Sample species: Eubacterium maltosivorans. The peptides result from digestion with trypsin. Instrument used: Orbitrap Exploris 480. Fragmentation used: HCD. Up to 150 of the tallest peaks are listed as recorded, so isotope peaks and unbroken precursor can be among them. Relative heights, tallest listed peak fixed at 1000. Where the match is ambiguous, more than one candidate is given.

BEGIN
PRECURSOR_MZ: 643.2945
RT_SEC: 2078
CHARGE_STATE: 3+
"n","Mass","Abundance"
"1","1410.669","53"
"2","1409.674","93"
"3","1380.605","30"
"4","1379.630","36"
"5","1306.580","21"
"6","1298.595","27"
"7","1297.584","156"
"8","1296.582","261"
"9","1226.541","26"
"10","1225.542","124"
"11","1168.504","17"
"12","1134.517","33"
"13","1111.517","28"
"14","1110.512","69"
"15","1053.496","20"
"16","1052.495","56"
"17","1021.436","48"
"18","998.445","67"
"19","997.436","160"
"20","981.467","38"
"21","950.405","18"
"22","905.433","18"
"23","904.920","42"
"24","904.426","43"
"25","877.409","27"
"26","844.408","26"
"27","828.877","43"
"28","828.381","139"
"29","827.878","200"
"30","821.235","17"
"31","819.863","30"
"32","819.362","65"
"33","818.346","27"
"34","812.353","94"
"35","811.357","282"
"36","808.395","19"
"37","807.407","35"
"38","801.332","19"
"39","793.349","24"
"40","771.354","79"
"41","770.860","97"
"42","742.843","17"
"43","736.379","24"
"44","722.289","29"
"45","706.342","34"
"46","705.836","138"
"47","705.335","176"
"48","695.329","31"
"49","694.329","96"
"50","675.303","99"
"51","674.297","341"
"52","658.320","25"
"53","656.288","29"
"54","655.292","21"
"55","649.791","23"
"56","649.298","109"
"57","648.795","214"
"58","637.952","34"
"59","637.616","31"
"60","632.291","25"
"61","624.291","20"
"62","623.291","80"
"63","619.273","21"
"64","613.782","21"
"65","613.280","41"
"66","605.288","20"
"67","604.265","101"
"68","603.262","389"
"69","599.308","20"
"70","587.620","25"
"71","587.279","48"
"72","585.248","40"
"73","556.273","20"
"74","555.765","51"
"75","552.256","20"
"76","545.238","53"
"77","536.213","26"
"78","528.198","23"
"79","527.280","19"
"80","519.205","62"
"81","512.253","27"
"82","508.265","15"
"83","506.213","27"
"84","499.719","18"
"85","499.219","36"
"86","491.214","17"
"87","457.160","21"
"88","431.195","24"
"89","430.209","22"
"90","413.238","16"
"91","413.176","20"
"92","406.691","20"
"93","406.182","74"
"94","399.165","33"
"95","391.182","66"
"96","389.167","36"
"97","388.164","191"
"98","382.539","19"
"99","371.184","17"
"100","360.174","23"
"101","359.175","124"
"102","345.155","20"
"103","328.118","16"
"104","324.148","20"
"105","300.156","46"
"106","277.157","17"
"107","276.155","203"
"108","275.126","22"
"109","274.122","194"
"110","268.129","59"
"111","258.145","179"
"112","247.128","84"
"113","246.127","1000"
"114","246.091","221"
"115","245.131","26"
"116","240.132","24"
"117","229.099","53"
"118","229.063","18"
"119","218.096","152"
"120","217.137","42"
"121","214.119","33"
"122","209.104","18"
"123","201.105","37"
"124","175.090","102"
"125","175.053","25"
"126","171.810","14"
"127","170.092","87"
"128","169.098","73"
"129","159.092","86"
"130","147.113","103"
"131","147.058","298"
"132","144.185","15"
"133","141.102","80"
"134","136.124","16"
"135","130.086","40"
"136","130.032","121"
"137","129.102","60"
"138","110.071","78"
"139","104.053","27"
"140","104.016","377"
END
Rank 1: C[+71.0371]VNMIADLWHAPDDEK
Confidence in the match: good
Alternatives: none
Chemical formula: C83H126N22O27S2 | Calculated mass: 1926.8604 Da | Mass error: +0.6 ppm | Bond coverage: 15 of 15 | Source protein: Glutamate decarboxylase (CPZ25_017700, A0A4P9CDW7) | Location: 102-117 | Residues the ladder does not order: none
Interpreted peaks: 147.11 is y1+, 276.16 is y2+, 391.18 is y3+, 506.21 is y4+, 603.26 is y5+, 674.30 is y6+, 811.36 is y7+, 406.18 is y7++, 997.44 is y8+, 499.22 is y8++, 1110.51 is y9+, 555.77 is y9++, 1225.54 is y10+, 613.28 is y10++, 1296.58 is y11+, 648.80 is y11++, 1409.67 is y12+, 705.34 is y12++, 770.86 is y13++, 827.88 is y14++, 552.26 is y14+++, 877.41 is y15++, 274.12 is b2+, 388.16 is b3+, 519.21 is b4+, 632.29 is b5+, 818.35 is b7+, 129.10 is y1-H2O+, 130.09 is y1-NH3+, 258.15 is y2-H2O+, 585.25 is y5-H2O+, 656.29 is y6-H2O+, 793.35 is y7-H2O+, 819.36 is y14-NH3++, 801.33 is b7-NH3+, 619.27 is b10-NH3++, 147.06 is a1+, 246.13 is a2+, 491.21 is a4+, 637.62 is prec-NH3+++, 141.10 is int(AP-CO), 169.10 is int(AP), 209.10 is int(HA), 214.12 is int(VN), 217.14 is int(MI-CO), 218.10 is int(NM-CO), 245.13 is int(MI), 246.09 is int(NM), 300.16 is int(IAD), 324.15 is int(WH), 359.18 is int(NMI), 413.24 is int(IADL), 430.21 is int(NMIA), 431.20 is int(MIAD), 508.27 is int(LWHA), 104.05 is M immonium, 110.07 is H immonium, 159.09 is W immonium, 247.13 is a2+ iso1, 275.13 is b2+ iso1, 277.16 is y2+ iso1, 360.17 is int(NMI) iso1, 389.17 is b3+ iso1, 499.72 is y8++ iso1, 604.27 is y5+ iso1, 613.78 is y10++ iso1, 637.95 is prec-NH3+++ iso1, 649.30 is y11++ iso1, 675.30 is y6+ iso1, 705.84 is y12++ iso1, 706.34 is y12++ iso2, 812.35 is y7+ iso1, 819.86 is y14-NH3++ iso1, 828.38 is y14++ iso1, 828.88 is y14++ iso2, 998.45 is y8+ iso1, 1111.52 is y9+ iso1, 1226.54 is y10+ iso1, 1297.58 is y11+ iso1, 1298.60 is y11+ iso2, 1410.67 is y12+ iso1